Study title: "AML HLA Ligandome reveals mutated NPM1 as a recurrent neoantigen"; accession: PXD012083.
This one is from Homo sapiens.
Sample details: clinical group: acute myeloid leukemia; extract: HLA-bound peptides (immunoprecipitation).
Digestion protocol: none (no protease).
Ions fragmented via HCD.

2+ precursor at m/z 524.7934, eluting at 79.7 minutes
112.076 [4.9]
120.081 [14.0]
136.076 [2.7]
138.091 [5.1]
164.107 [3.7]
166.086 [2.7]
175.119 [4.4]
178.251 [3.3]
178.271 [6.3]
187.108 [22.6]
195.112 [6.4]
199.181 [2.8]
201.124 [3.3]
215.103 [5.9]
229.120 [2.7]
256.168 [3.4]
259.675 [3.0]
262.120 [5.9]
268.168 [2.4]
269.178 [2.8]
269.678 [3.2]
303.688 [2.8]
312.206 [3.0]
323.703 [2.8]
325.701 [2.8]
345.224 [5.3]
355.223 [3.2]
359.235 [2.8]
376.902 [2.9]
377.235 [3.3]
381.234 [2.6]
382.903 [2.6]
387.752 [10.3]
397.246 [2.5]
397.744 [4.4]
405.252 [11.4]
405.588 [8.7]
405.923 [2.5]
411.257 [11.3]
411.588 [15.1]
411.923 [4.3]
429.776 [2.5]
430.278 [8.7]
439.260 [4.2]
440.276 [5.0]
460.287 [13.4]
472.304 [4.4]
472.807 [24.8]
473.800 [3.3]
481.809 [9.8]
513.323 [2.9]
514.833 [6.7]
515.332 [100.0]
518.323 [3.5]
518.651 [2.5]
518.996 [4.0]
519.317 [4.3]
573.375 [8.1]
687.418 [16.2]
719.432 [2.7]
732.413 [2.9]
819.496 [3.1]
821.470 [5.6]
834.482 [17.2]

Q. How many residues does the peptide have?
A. 9 residues long.

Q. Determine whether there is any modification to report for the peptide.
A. Nope.

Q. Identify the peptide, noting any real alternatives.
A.
- DVFNITIAR 0.99

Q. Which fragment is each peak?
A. 120.08: immonium F, 175.12: y(1), 187.11: a(2), 215.10: b(2), 359.24: y(3), 460.29: y(4), 573.38: y(5), 687.42: y(6), 834.48: y(7)